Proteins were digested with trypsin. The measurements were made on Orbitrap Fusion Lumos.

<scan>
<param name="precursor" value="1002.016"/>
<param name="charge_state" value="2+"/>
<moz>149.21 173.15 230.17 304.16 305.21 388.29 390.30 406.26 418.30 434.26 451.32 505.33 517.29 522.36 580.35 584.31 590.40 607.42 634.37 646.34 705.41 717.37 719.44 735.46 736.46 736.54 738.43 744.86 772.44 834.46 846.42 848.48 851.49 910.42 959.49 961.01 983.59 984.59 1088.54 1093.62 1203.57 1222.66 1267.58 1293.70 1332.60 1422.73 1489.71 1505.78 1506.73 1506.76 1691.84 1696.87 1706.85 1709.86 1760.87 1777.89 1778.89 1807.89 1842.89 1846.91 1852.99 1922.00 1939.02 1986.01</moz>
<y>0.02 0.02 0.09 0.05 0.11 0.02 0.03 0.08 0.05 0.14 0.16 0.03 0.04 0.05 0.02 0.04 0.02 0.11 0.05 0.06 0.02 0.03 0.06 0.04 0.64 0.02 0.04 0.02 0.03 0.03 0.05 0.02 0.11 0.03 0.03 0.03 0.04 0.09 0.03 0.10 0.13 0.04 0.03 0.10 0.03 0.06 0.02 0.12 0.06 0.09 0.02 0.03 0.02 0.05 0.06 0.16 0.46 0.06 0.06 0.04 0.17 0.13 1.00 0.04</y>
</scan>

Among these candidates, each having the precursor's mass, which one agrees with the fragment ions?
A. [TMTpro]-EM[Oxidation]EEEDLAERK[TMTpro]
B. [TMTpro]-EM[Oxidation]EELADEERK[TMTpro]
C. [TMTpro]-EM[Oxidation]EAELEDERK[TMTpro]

Option C: [TMTpro]-EM[Oxidation]EAELEDERK[TMTpro]. Matched fragment ions of the b and y series: 7 for A, 7 for B and 11 for C.

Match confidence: 0.99
Ions assigned:
mz,ion
305.21,whole tag
406.26,a1
434.26,b1
451.32,y1
517.29,b2-CH4SO
590.40,y2-NH3
607.42,y2
646.34,b3-CH4SO
717.37,b4-CH4SO
719.44,y3-NH3
736.46,y3
834.46,y4-NH3
846.42,b5-CH4SO
851.49,y4
910.42,b5
1088.54,b7-CH4SO
1093.62,y6
1203.57,b8-CH4SO
1222.66,y7
1267.58,b8
1293.70,y8
1422.73,y9
1505.78,y10-CH4SO